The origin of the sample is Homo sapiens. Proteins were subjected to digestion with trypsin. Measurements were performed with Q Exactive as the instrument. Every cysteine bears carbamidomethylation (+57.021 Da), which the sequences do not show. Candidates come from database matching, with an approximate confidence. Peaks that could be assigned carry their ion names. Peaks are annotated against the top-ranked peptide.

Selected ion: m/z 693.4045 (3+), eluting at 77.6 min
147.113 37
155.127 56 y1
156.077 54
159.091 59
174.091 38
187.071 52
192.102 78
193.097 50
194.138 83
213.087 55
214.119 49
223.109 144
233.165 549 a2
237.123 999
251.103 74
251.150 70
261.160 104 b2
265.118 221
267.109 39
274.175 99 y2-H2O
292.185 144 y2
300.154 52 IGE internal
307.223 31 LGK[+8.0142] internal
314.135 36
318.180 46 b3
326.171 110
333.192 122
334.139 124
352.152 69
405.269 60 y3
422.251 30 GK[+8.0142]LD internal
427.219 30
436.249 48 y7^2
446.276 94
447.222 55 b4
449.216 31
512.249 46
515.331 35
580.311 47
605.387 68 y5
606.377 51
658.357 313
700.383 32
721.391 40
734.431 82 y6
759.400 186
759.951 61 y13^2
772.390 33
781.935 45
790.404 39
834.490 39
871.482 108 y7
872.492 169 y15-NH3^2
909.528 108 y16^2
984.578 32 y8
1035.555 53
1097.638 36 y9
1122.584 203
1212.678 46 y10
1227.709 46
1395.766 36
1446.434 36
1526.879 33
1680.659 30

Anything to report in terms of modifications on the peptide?
Yes, the peptide bears a heavy SILAC label on K7 and a heavy SILAC label on K18.

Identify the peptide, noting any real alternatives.
1. FIGELGK[+8.0142]LDLIHESILHK[+8.0142] 0.99

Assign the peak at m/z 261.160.
The peak at m/z 261.160 is the ion b2, which here means the first 2 residues (FI), charge 1+.